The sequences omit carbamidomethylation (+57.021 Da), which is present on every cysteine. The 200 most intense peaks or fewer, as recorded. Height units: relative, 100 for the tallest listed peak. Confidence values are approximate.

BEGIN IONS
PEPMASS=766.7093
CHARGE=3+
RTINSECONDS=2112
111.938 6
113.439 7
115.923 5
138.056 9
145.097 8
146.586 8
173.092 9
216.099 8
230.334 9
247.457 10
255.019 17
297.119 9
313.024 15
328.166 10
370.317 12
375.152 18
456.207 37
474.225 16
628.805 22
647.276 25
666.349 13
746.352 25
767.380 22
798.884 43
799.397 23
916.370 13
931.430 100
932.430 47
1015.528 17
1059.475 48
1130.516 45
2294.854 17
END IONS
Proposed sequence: TASDVVQPAAVQAQGQVNDENR with an M+1 precursor
ID confidence: 90%
Next best: none found
Mods: none; Elemental formula: C93H153N31O37; Calculated mass: 2296.1044 Da; Intensity explained: 63%; Bonds covered: 9 of 21; Species: Homo sapiens; Precursor neutral mass: 2297.106 Da (M+1 peak)
Interpreted peaks:
ion	m/z
y5	647.276
y6	746.352
y8	931.430
y9	1059.475
y10	1130.516
y15^2	798.884
b2	173.092
b4	375.152
b5	474.225
b5-H2O	456.207
a2	145.097
y8 isotope	932.430

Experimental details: Sample species: Homo sapiens. The digesting enzyme was trypsin. Method used for fragmentation: HCD.